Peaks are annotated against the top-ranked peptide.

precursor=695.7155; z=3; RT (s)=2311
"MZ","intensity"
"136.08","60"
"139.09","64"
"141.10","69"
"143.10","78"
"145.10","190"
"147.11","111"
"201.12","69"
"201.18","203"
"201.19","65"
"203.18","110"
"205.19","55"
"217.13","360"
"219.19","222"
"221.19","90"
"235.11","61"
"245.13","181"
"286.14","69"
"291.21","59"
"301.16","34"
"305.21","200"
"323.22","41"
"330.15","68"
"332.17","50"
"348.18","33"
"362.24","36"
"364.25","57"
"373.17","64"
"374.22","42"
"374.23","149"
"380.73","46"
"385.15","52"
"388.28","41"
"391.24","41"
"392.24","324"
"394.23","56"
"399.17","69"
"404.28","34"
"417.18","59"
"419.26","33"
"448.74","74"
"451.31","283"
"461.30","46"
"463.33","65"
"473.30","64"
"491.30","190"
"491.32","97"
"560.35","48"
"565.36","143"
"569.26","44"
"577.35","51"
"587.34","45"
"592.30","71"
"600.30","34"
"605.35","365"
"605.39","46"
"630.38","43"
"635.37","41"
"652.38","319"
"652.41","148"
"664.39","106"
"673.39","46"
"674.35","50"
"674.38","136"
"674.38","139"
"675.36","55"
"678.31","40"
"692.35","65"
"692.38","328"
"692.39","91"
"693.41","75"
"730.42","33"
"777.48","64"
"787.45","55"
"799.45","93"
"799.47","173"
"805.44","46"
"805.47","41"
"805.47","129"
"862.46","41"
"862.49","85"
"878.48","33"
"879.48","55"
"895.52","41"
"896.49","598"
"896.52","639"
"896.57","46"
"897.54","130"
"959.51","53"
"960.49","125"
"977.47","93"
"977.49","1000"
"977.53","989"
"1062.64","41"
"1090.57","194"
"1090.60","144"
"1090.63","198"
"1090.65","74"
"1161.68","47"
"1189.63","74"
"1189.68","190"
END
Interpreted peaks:
286.14	LGD internal
364.25	a1
392.24	b1
451.31	y1
473.30	b2-H2O
491.32	b2
565.36	y2
577.35	a3
587.34	b3-H2O
605.35	b3
635.37	y3-NH3
652.38	y3
664.39	a4
674.38	b4-H2O
675.36	b4-NH3
692.39	b4
777.48	a5
787.45	b5-H2O
799.45	y4
805.47	b5
862.49	b6
879.48	y5-NH3
896.52	y5
959.51	b7-H2O
960.49	b7-NH3
977.53	b7
1090.60	b8
1090.65	y7-H2O
1161.68	a9
1189.68	b9
Possible identities:
1. (+304.21)-SVNSLGDLVPFSNK(+304.21): almost certain
Mods: an iTRAQ 8-plex tag on the N-terminus and an iTRAQ 8-plex tag on K14 | Molecular formula: C79[13C]14H153N23[15N]2O28 | Theoretical neutral mass: 2084.1727 Da | Share of listed intensity explained: 40% | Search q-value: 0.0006 | Protein match: allene-oxide cyclase (Ahy_B10g105960, A0A444X9B6) | Order taken from the database: none

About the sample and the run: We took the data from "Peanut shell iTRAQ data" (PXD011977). The sample comes from Arachis hypogaea. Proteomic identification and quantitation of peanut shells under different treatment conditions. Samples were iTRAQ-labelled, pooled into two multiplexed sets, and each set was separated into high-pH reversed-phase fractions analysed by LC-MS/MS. Protein digestion was performed with trypsin. Analysis was carried out on TripleTOF 5600.